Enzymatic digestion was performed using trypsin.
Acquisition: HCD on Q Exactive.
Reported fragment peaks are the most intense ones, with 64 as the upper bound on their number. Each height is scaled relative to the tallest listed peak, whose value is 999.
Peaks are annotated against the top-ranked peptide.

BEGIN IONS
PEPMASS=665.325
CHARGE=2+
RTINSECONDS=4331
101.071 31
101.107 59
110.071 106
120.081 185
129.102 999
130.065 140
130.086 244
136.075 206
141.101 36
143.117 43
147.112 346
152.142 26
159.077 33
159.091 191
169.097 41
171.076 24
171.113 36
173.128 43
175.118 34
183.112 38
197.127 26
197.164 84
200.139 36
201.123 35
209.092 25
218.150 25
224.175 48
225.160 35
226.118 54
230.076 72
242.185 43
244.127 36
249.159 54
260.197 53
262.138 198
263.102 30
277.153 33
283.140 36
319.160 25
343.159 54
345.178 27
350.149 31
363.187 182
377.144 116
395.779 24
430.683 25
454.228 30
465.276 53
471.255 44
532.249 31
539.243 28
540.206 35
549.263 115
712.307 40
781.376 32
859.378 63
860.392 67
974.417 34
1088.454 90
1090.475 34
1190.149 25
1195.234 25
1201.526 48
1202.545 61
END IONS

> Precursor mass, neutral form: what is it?
Applying (m/z − 1.00728) × 2 yields 1328.635 Da.

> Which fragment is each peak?
147.112 -> y1 | 262.138 -> y2 | 363.187 -> y3 | 549.263 -> y4 | 974.417 -> y7 | 1088.454 -> y8 | 242.185 -> b2 | 471.255 -> b4 | 781.376 -> b6 | 129.102 -> y1-H2O | 130.086 -> y1-NH3 | 244.127 -> y2-H2O | 345.178 -> y3-H2O | 224.175 -> b2-H2O | 225.160 -> b2-NH3 | 454.228 -> b4-NH3 | 101.107 -> a1 | 230.076 -> internal ND | 263.102 -> internal DF | 343.159 -> internal LND | 350.149 -> internal YW | 377.144 -> internal NDF | 540.206 -> internal NDFY | 120.081 -> immonium F | 136.075 -> immonium Y | 159.091 -> immonium W

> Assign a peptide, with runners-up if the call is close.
{"KLNDFYWTDK": 0.99}

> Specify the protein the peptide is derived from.
Sphingolipid delta(4)-desaturase (DASC09_002200, A0AAV5QEL6, Saccharomycopsis crataegensis), residues 28 to 37.